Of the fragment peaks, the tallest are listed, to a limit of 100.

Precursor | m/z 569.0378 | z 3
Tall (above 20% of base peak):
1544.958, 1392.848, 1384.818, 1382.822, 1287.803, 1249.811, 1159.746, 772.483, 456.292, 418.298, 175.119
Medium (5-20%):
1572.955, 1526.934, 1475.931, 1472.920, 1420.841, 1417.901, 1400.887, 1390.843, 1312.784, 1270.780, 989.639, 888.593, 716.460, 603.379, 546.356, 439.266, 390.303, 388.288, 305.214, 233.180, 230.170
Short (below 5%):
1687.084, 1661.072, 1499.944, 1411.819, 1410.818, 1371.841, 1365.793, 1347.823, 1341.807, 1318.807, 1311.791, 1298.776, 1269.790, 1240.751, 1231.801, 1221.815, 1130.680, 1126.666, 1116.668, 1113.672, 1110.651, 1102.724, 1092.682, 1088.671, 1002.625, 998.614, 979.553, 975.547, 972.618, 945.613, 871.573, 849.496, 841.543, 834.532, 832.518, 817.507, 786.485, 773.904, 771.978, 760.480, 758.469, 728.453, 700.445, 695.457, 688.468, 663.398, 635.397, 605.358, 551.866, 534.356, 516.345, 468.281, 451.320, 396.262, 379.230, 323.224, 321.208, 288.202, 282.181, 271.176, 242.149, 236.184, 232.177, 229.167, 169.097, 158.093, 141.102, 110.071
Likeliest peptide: (+304.21)-IQGITK(+304.21)PAIR
Posterior probability: 0.99
Lower-ranked matches: none
Formula: C65[13C]14H139N17[15N]4O19
Calculated mass: 1704.0907 Da
Bonds covered: 8 of 9
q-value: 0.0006
Protein: Histone H4 (H4c1, P62806)
Residues: 27-36
Taxon: Mus musculus
Termini: one end was not made by the enzyme
Residues whose order the peaks leave open: P7-A8
Matched peaks: PA-CO internal = 141.102, y1-NH3+ = 158.093, PA internal = 169.097, y1+ = 175.119, y2-NH3+ = 271.176, PAI internal = 282.181, y2+ = 288.202, intact tag = 305.214, a1+ = 390.303, b1+ = 418.298, y4-NH3+ = 439.266, y4+ = 456.292, TK(+304.21)-H2O internal = 516.345, TK(+304.21) internal = 534.356, b2+ = 546.356, y7++ = 551.866, b3+ = 603.379, y9-H2O++ = 635.397, a4+ = 688.468, b8-H2O++ = 700.445, b4+ = 716.460, b5+ = 817.507, y5-NH3+ = 871.573, y5+ = 888.593, y6-NH3+ = 972.618, y6+ = 989.639, y7+ = 1102.724, y8+ = 1159.746, a6+ = 1221.815, b6-H2O+ = 1231.801, b6+ = 1249.811, y9-H2O+ = 1269.790, y9-NH3+ = 1270.780, y9+ = 1287.803, b8+ = 1417.901

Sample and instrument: The specimen is from Mus musculus. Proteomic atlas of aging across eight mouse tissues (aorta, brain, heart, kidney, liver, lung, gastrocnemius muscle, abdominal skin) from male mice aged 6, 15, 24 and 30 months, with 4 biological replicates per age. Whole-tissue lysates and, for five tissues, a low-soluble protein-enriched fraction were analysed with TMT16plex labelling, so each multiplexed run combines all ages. Experimental condition: strain: C57BL/6J; genotype: wild type; mixed in run: ages 6, 15, 24 and 30 months. Digestion of the proteins employed trypsin. Tandem mass spectra were obtained on Orbitrap Fusion Lumos.